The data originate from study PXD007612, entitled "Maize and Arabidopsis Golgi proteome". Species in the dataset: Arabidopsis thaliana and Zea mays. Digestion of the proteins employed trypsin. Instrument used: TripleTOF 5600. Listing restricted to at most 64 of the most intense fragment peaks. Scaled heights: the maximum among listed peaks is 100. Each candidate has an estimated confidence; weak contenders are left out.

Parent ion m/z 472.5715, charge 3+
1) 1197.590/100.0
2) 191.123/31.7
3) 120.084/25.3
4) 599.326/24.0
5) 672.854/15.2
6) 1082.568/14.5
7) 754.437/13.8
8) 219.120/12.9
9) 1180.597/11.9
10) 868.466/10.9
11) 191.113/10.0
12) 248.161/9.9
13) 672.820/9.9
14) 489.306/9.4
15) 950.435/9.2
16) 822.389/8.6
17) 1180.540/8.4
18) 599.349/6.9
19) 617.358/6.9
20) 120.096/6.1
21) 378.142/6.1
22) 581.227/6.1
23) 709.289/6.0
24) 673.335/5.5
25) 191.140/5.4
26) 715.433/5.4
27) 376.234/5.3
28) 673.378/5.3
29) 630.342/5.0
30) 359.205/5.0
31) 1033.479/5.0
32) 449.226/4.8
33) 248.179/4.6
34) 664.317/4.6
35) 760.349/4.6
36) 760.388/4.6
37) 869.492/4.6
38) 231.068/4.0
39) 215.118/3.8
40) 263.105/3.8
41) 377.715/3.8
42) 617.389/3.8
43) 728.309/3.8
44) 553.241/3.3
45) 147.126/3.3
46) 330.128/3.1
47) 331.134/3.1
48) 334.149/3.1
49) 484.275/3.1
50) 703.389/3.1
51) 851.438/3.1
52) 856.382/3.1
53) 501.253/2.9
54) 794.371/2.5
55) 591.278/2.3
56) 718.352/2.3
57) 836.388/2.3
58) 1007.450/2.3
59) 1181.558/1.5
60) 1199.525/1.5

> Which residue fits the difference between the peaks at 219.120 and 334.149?
The gap is 115.029, which matches aspartate (D), residue mass 115.027.

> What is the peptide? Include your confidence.
AFDDVNHQLQTK (confidence 99%)

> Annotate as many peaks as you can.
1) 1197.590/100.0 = y10
2) 191.123/31.7 = a2
3) 120.084/25.3 = imm(F)
4) 599.326/24.0 = ?
5) 672.854/15.2 = ?
6) 1082.568/14.5 = y9
7) 754.437/13.8 = y6
8) 219.120/12.9 = b2
9) 1180.597/11.9 = ?
10) 868.466/10.9 = y7
11) 191.113/10.0 = ?
12) 248.161/9.9 = y2
13) 672.820/9.9 = y11^2
14) 489.306/9.4 = y4
15) 950.435/9.2 = ?
16) 822.389/8.6 = ?
17) 1180.540/8.4 = y10-17
18) 599.349/6.9 = y5-18
19) 617.358/6.9 = y5
20) 120.096/6.1 = ?
21) 378.142/6.1 = ?
22) 581.227/6.1 = ?
23) 709.289/6.0 = ?
24) 673.335/5.5 = ?
25) 191.140/5.4 = ?
26) 715.433/5.4 = ?
27) 376.234/5.3 = ?
28) 673.378/5.3 = ?
29) 630.342/5.0 = ?
30) 359.205/5.0 = y3-17
31) 1033.479/5.0 = ?
32) 449.226/4.8 = ?
33) 248.179/4.6 = ?
34) 664.317/4.6 = y11-17^2
35) 760.349/4.6 = ?
36) 760.388/4.6 = ?
37) 869.492/4.6 = ?
38) 231.068/4.0 = ?
39) 215.118/3.8 = ?
40) 263.105/3.8 = int(FD)
41) 377.715/3.8 = y6^2
42) 617.389/3.8 = ?
43) 728.309/3.8 = ?
44) 553.241/3.3 = ?
45) 147.126/3.3 = ?
46) 330.128/3.1 = int(DDV)
47) 331.134/3.1 = ?
48) 334.149/3.1 = b3
49) 484.275/3.1 = y8^2
50) 703.389/3.1 = ?
51) 851.438/3.1 = y7-17
52) 856.382/3.1 = ?
53) 501.253/2.9 = ?
54) 794.371/2.5 = ?
55) 591.278/2.3 = ?
56) 718.352/2.3 = ?
57) 836.388/2.3 = ?
58) 1007.450/2.3 = ?
59) 1181.558/1.5 = y10-17 iso1
60) 1199.525/1.5 = ?

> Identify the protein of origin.
ATP synthase subunit d, mitochondrial (At3g52300, A0A8J8XDT0, Zea mays), residues 45 to 56; number of other genes with the same peptide: 1.

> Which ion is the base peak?
m/z: 1197.590 | Ion: y10 | Description: the last 10 residues (DDVNHQLQTK), charge 1+

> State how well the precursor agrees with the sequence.
The calculated m/z comes out at 472.5686, for an error of +6.1 ppm.